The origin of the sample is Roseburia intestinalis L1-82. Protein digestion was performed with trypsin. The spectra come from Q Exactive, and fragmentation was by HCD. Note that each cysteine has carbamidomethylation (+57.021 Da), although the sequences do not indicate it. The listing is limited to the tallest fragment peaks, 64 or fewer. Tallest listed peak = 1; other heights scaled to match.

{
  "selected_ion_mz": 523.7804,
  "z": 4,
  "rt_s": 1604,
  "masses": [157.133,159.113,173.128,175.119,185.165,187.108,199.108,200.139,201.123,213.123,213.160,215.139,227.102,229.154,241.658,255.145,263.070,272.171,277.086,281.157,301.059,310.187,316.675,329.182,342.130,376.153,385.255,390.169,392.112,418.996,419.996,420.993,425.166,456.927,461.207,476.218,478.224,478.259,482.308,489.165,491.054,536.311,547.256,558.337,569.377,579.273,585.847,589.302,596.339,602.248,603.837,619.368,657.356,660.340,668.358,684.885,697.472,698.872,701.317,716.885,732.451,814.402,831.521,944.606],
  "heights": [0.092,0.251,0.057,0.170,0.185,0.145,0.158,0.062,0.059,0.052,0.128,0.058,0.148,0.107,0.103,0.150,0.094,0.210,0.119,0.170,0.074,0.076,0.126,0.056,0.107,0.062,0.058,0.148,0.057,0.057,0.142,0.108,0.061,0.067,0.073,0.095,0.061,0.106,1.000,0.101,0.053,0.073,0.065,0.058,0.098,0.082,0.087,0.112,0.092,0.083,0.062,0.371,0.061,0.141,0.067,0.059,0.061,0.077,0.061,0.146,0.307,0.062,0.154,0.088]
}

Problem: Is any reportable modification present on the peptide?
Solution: Yes, it has oxidation on M3 and oxidation on M10.

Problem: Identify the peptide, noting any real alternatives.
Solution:
1) AKM[Oxidation]ELAPEDM[Oxidation]IVLHPLPR - very strong

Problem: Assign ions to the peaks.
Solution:
- 175.119: y1
- 272.171: y2
- 385.255: y3
- 482.308: y4
- 241.658: y4++
- 619.368: y5
- 310.187: y5++
- 732.451: y6
- 831.521: y7
- 944.606: y8
- 603.837: y10++
- 668.358: y11++
- 716.885: y12++
- 478.259: y12+++
- 200.139: b2
- 476.218: b4
- 589.302: b5
- 660.340: b6
- 255.145: y2-NH3
- 684.885: y12-CH4SO++
- 596.339: b6-CH4SO
- 185.165: internal-IV-CO
- 199.108: internal-PE-CO
- 213.160: internal-IV
- 227.102: internal-PE
- 263.070: internal-DM[Oxidation]
- 277.086: internal-M[Oxidation]E
- 342.130: internal-PED
- 376.153: internal-DM[Oxidation]I
- 390.169: internal-M[Oxidation]EL
- 392.112: internal-EDM[Oxidation]
- 461.207: internal-M[Oxidation]ELA
- 489.165: internal-PEDM[Oxidation]
- 602.248: internal-PEDM[Oxidation]I
- 701.317: internal-PEDM[Oxidation]IV

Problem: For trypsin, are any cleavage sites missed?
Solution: Missed after K2; count 1.